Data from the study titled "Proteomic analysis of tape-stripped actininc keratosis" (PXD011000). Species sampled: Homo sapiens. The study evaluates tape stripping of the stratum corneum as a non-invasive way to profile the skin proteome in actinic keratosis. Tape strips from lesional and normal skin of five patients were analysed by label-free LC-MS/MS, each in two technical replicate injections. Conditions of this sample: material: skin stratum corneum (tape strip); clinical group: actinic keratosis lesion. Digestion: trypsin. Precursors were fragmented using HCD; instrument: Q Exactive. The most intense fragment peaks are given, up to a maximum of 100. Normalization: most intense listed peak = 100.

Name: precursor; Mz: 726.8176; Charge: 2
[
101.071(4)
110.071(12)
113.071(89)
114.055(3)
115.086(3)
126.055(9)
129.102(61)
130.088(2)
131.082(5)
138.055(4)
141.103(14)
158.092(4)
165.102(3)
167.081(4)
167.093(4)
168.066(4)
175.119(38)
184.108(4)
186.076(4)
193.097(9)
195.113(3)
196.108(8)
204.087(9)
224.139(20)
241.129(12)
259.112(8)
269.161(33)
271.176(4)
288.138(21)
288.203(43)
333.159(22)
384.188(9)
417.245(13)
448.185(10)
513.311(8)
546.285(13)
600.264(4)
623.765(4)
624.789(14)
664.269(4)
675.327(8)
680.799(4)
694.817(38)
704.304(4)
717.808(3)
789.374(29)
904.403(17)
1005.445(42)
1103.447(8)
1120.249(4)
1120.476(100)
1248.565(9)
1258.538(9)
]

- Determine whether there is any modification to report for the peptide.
  Yes, specifically carbamidomethylation on the N-terminus and oxidation on M1.

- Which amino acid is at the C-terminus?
  Residue: arginine (R).

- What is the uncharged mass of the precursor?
  Neutral mass = 2 × (m/z − 1.00728) = 1451.621 Da.

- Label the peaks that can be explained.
  175.119,y1
288.203,y2
417.245,y3
546.285,y4
675.327,y5
789.374,y6
904.403,y7
1005.445,y8
1120.476,y9
1248.565,y10
624.789,y10^2
333.159,b2
448.185,b3
664.269,b5
158.092,y1-NH3
271.176,y2-NH3
1103.447,y9-NH3
269.161,b2-CH4SO
384.188,b3-CH4SO
600.264,b5-CH4SO
694.817,prec-CH4SO^2
717.808,prec-H2O^2

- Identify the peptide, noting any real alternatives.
  (cam)-M(ox)KDTDNEEEIR
Confidence: good
Could also be: n/a

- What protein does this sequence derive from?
  Calmodulin-like protein 3 (CALML3, P27482), residues 77 to 87.

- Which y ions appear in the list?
  y1, y2, y3, y4, y5, y6, y7, y8, y9 and y10.

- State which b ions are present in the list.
  b2, b3 and b5.